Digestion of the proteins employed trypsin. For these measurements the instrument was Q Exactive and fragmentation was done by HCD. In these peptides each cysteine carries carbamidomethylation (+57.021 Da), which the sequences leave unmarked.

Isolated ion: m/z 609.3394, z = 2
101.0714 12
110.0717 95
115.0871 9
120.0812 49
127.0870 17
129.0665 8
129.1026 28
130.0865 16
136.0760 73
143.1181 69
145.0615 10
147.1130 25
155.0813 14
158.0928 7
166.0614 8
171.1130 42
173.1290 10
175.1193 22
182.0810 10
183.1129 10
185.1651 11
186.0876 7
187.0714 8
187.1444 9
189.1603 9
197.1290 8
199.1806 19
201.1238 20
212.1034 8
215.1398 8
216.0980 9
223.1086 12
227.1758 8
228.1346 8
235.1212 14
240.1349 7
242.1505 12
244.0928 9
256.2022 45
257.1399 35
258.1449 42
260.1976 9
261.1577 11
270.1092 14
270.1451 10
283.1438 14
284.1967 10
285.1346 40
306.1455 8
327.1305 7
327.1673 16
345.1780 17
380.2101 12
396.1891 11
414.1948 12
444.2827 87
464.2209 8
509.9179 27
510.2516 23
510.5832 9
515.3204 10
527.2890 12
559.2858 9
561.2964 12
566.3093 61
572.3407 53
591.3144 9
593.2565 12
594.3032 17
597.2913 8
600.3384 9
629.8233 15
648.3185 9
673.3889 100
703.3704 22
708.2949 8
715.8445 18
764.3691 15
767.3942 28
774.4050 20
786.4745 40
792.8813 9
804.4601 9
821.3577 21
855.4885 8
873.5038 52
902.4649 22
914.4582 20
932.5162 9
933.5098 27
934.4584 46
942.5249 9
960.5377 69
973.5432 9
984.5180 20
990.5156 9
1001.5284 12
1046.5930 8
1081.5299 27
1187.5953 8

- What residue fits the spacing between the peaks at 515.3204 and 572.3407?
  The separation is 57.0203, consistent with glycine (G) at residue mass 57.0215.

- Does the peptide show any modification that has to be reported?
  Nope.

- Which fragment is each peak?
  147.11 is y1 +K, 260.20 is y2 +L, 444.28 is y4 +PS, 515.32 is y5 +A, 572.34 is y6 +G, 673.39 is y7 +T, 786.47 is y8 +L, 873.50 is y9 +S, 960.54 is y10 +S, 145.06 is b2 +SG, 258.14 is b3 +L, 345.18 is b4 +S, 703.37 is b8, 774.41 is b9 +A, 129.10 is y1-H2O, 130.09 is y1-NH3, 855.49 is y9-H2O, 942.52 is y10-H2O, 240.13 is b3-H2O, 327.17 is b4-H2O, 414.19 is b5-H2O, 527.29 is b6-H2O, 600.34 is precursor-H2O++

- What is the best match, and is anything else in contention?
  SGLSSLTGAPSLK, 99%
Probably mixed in: AAYFGIYDTAK/2 at m/z 610.30, with 306.15 is b3, 597.29 is y5, 767.39 is y7, 914.46 is y8